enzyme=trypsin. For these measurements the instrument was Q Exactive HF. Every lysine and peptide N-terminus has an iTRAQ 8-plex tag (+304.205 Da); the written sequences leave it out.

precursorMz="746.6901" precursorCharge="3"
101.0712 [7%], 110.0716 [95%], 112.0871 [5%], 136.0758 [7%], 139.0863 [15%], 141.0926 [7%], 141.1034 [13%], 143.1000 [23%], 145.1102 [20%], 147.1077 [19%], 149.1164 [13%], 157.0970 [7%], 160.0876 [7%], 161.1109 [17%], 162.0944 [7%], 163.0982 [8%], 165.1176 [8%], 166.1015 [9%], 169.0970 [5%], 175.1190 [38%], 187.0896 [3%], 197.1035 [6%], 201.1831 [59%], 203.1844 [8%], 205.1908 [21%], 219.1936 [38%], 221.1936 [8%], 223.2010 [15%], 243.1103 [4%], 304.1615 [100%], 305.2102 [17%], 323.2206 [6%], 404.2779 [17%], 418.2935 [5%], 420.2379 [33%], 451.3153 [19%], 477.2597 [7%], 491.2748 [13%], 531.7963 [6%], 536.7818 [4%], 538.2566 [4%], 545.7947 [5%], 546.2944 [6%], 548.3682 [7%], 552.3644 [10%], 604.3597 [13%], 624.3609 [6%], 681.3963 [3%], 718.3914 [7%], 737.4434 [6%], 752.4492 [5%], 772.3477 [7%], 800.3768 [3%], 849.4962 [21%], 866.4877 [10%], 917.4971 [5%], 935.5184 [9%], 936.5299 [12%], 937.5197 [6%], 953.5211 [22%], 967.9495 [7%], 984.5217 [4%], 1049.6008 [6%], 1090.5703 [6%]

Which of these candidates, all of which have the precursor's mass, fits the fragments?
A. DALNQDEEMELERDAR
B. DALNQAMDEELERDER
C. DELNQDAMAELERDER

B - DALNQAMDEELERDER. Matched b and y ion counts: 5 for A, 9 for B and 4 for C.

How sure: 0.99
Interpreted peaks:
ion	m/z
immonium Q	101.0712
immonium R-NH3	112.0871
y1+	175.1190
y2+	304.1615
intact tag	305.2102
b1+	420.2379
b2+	491.2748
y8++	538.2566
b3+	604.3597
b4+	718.3914
y6-NH3+	800.3768
b6+	917.4971
b14++	967.9495